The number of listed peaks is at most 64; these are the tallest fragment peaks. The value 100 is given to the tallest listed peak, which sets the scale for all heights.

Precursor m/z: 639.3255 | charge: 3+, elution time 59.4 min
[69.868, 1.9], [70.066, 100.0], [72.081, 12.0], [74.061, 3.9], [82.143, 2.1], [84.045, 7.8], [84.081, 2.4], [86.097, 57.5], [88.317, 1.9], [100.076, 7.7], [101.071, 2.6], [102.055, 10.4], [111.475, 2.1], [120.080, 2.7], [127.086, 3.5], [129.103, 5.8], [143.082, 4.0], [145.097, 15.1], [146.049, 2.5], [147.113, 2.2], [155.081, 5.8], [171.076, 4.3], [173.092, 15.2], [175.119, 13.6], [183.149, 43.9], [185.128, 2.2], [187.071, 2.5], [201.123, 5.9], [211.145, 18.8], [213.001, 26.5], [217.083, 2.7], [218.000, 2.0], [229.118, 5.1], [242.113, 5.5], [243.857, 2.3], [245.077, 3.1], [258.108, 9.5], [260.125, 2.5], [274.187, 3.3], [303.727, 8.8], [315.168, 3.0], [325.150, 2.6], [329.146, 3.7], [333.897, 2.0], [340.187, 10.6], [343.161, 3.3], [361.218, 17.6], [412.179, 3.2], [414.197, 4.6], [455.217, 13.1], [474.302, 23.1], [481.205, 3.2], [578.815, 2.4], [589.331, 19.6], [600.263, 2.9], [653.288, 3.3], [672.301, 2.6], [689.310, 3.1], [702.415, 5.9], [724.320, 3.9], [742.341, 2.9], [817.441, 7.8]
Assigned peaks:
mz,ion
175.119,y1 +R
274.187,y2 +V
361.218,y3 +S
474.302,y4 +L
589.331,y5 +D
702.415,y6 +L
817.441,y7 +D
578.815,y10²⁺ +PIE
173.092,b2 +AT
260.125,b3 +S
689.310,b8
155.081,b2-H2O
242.113,b3-H2O
343.161,b4-H2O
414.197,b5-H2O
600.263,b7-H2O
742.341,b9-H2O
145.097,a2
143.082,int(AA)
183.149,int(PI-CO)
187.071,int(AD)
201.123,int(LS)
211.145,int(PI)
217.083,int(ED-CO)
229.118,int(DL)
245.077,int(ED)
258.108,int(AAD)
329.146,int(AADA)
340.187,int(PIE)
455.217,int(PIED)
70.066,immonium P
72.081,immonium V
74.061,immonium T
84.045,immonium E-H2O
86.097,immonium L/I
102.055,immonium E
Peptide call: ATSTAADAAPIEDLDLSVR (confident)
Modifications: none; Chemical formula: C80H134N22O32; Share of listed intensity explained: 81%; Bonds covered: 11 of 18; Measured neutral mass: 1914.955 Da; Stretches of unproven order: A1-T2, T4-A8, P10-E12

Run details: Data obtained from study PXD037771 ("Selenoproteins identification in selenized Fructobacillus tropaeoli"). Sample species: Fructobacillus tropaeoli. The sample: strain: CRL 2034; material: cell-free extract; medium: MRSf; time: 24 h growth; extract: size-exclusion chromatography selenium peak fraction, trypsin digest. The digest was prepared with trypsin. Fragmentation: HCD; instrument: Q Exactive HF.